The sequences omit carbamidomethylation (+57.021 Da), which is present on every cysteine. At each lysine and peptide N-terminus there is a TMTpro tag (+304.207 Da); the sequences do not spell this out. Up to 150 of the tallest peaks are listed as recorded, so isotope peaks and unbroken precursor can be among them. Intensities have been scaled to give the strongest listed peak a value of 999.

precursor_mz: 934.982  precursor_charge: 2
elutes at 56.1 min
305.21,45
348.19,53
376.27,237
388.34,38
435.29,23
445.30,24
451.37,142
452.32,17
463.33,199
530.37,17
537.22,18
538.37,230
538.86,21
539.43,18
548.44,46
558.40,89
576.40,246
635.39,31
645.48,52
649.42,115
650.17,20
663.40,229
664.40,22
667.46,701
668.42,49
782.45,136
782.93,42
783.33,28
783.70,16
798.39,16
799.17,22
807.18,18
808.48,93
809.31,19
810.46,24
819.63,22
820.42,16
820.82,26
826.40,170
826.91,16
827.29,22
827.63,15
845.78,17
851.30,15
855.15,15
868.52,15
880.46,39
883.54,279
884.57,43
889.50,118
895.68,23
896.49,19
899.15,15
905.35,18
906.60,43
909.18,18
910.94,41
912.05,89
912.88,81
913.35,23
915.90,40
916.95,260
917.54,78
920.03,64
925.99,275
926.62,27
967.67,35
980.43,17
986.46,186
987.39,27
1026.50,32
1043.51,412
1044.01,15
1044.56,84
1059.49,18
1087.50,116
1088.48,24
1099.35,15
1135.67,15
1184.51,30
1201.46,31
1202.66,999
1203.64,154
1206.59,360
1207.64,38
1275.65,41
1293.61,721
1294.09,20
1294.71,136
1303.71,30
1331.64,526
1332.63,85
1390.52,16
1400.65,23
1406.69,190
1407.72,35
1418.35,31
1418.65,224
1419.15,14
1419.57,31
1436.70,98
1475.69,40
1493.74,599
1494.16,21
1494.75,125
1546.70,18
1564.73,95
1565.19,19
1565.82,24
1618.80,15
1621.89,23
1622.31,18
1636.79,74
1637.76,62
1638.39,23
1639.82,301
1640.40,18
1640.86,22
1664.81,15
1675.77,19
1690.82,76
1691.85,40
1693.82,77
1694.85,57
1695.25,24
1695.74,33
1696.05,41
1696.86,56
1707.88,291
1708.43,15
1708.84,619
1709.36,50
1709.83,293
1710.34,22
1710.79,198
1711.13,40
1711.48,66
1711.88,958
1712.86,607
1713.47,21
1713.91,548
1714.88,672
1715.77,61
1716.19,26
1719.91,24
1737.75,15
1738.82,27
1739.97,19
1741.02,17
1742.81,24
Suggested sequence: ASLSYCTDESK
Match probability: 99%
Protein match: Lipoprotein (KY5_4690c, A0A291QDR2) | Protein positions: 165-175
Matched peaks:
451.37: y1+
538.37: y2+
667.46: y3+
782.45: y4+
883.54: y5+
1043.51: y6+
1206.59: y7+
1293.61: y8+
1406.69: y9+
1493.74: y10+
376.27: b1+
463.33: b2+
576.40: b3+
663.40: b4+
826.40: b5+
986.46: b6+
1087.50: b7+
1202.66: b8+
1331.64: b9+
1418.65: b10+
649.42: y3-H2O+
1026.50: y6-NH3+
1275.65: y8-H2O+
1475.69: y10-H2O+
445.30: b2-H2O+
558.40: b3-H2O+
645.48: b4-H2O+
808.48: b5-H2O+
1184.51: b8-H2O+
1400.65: b10-H2O+
348.19: a1+
435.29: a2+
548.44: a3+
635.39: a4+
925.99: precursor-H2O++
452.32: y1+ isotope
664.40: b4+ isotope
668.42: y3+ isotope
809.31: b5-H2O+ isotope
884.57: y5+ isotope
987.39: b6+ isotope
1088.48: b7+ isotope
1203.64: b8+ isotope
1207.64: y7+ isotope
1332.63: b9+ isotope
1407.72: y9+ isotope

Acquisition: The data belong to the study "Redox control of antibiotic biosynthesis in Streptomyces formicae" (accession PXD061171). This sample is of Streptomyces formicae origin. Sample conditions: material: whole-cell biomass; medium: SFM agar; time: 5 days growth. Enzyme used for proteolysis: trypsin. Measured on Orbitrap Eclipse (CID). Low-resolution MS/MS; allow 0.5 m/z on fragment masses.